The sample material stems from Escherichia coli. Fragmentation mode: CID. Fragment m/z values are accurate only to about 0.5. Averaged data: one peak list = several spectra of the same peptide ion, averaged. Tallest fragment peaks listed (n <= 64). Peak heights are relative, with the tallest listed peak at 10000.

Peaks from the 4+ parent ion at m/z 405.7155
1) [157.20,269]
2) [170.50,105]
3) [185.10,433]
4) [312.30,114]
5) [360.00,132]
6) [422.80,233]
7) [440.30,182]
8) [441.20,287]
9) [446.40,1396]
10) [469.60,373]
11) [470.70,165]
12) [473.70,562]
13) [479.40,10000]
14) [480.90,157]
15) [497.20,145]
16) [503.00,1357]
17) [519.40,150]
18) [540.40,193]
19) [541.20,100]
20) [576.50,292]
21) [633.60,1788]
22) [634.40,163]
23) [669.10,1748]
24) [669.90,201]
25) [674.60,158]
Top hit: LAVANNVHNFVEHR, 0.99
Calculated monoisotopic mass: 1618.8328 Da; Bond coverage: 6 of 13; Protein match: Lipoprotein NlpI (nlpI, P0AFB1); Protein's organism: Escherichia coli
Assignments:
1) [157.20,269] [none]
2) [170.50,105] [none]
3) [185.10,433] [b2]
4) [312.30,114] [none]
5) [360.00,132] [none]
6) [422.80,233] [y10 3+]
7) [440.30,182] [none]
8) [441.20,287] [y3]
9) [446.40,1396] [y11 3+]
10) [469.60,373] [none]
11) [470.70,165] [none]
12) [473.70,562] [none]
13) [479.40,10000] [y12 3+]
14) [480.90,157] [none]
15) [497.20,145] [none]
16) [503.00,1357] [y13 3+]
17) [519.40,150] [none]
18) [540.40,193] [none]
19) [541.20,100] [none]
20) [576.50,292] [y9 2+]
21) [633.60,1788] [y10 2+]
22) [634.40,163] [none]
23) [669.10,1748] [y11 2+]
24) [669.90,201] [none]
25) [674.60,158] [none]